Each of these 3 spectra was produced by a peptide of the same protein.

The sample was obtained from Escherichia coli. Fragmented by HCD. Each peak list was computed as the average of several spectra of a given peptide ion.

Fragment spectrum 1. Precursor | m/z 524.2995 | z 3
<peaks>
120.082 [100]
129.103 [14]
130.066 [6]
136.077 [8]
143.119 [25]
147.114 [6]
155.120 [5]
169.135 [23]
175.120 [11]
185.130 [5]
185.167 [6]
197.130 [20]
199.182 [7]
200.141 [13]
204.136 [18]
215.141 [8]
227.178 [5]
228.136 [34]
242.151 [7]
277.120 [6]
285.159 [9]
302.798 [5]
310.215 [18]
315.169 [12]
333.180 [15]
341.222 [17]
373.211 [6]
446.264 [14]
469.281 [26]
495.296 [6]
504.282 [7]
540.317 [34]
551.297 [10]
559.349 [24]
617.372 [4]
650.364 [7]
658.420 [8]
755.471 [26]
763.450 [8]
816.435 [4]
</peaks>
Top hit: (cam)-LGIQAFEPVLIEGK (confidence 0.99)
Peak identities: 120.082 = F immonium, 540.317 = b5, 228.136 = b2, 469.281 = b4, 755.471 = y7, 143.119 = a1, 559.349 = y5, 169.135 = int(PV-CO), 197.130 = int(PV), 310.215 = int(PVL), 204.136 = y2, 341.222 = b3, 333.180 = y3, 129.103 = y1-H2O, 446.264 = y4, 200.141 = a2, 315.169 = y3-H2O, 658.420 = y6, 199.182 = int(LI-CO), 242.151 = int(IQ), 147.114 = y1, 277.120 = int(FE), 227.178 = int(LI), 816.435 = b7

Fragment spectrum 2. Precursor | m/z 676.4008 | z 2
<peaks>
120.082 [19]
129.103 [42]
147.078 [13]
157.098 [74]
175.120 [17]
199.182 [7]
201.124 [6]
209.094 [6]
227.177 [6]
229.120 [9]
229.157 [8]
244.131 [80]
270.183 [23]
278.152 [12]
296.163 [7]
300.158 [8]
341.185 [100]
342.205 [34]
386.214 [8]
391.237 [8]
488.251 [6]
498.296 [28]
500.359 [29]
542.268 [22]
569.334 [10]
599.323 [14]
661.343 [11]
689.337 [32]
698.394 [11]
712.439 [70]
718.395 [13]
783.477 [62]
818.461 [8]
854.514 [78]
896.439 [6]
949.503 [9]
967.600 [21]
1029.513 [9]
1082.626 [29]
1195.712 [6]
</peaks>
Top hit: (carb)-LLDLAAPDIIVR (confidence 0.99)
Peak identities: 854.514 = y8, 157.098 = b1, 712.439 = y6, 783.477 = y7, 129.103 = a1, 342.205 = int(LDL), 500.359 = y4, 1082.626 = y10, 498.296 = b4, 270.183 = b2, 967.600 = y9, 175.120 = y1, 569.334 = b5, 229.120 = int(LD), 300.158 = int(DLA), 199.182 = int(II-CO), 227.177 = int(II), 1195.712 = y11, 201.124 = int(LD-CO)

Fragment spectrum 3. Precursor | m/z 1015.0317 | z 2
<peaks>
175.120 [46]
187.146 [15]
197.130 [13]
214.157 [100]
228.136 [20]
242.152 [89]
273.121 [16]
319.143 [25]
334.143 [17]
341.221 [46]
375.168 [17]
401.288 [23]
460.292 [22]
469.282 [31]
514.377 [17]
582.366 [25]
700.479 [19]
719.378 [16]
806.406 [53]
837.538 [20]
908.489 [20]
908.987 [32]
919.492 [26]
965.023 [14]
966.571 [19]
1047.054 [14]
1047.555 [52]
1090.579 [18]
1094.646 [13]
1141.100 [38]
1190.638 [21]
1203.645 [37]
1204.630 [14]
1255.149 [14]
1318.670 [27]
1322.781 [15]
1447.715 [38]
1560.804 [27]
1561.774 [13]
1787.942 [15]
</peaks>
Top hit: (cam)-AIVQLEDGVQISSGDTLAR (confidence 0.99)
Peak identities: 214.157 = a2, 242.152 = b2, 806.406 = y8, 1047.555 = y10, 175.120 = y1, 341.221 = b3, 1447.715 = y14, 1203.645 = y12, 469.282 = b4, 1318.670 = y13, 1560.804 = y15, 919.492 = y9, 582.366 = b5, 460.292 = y4, 228.136 = int(VQ), 719.378 = y7, 1787.942 = y17, 1204.630 = y12 13C

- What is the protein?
  DNA-directed RNA polymerase subunit beta' (rpoC, P0A8T7).

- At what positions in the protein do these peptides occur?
  LLDLAAPDIIVR (282-293), LGIQAFEPVLIEGK (432-445), AIVQLEDGVQISSGDTLAR (1105-1123).

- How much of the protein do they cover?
  covered=45; length=1407 residues; coverage=3%